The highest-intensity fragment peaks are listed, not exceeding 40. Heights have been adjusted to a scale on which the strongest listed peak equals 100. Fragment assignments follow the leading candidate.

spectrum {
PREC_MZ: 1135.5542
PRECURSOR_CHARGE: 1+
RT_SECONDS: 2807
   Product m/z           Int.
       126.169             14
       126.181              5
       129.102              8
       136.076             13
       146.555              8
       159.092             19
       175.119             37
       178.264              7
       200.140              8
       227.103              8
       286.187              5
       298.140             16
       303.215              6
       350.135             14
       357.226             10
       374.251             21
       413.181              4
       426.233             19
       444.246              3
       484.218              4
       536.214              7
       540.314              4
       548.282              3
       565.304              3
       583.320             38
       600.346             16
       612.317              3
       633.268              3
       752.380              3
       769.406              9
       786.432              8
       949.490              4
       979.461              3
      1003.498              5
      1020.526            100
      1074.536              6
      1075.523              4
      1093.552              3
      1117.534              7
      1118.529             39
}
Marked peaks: 1020.526 y8, 1118.529 precursor-NH3, 583.320 y5-NH3, 175.119 y1, 374.251 y3, 426.233 PEAK internal, 159.092 imm. W, 298.140 PEA internal, 600.346 y5, 350.135 b3, 136.076 imm. Y, 769.406 y6-NH3, 227.103 PE internal, 200.140 AK internal, 786.432 y6, 1117.534 precursor-H2O, 536.214 b4, 303.215 y2, 1003.498 y8-NH3, 949.490 y7, 484.218 WPEA internal, 413.181 WPE internal, 633.268 b5
Interpretation: DAYWPEAKR, 0.99
Modifications: none; Molecular formula: C52H74N14O15; Theoretical neutral mass: 1134.5458 Da; Mass error: +1.0 ppm; Backbone bonds with an ion: 8 of 8; Protein's organism: Homo sapiens; Precursor neutral mass: 1134.547 Da

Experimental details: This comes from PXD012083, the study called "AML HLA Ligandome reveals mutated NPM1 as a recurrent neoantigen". Organism: Homo sapiens. No enzymatic digestion preceded the measurement of these peptides. The fragments were produced by HCD.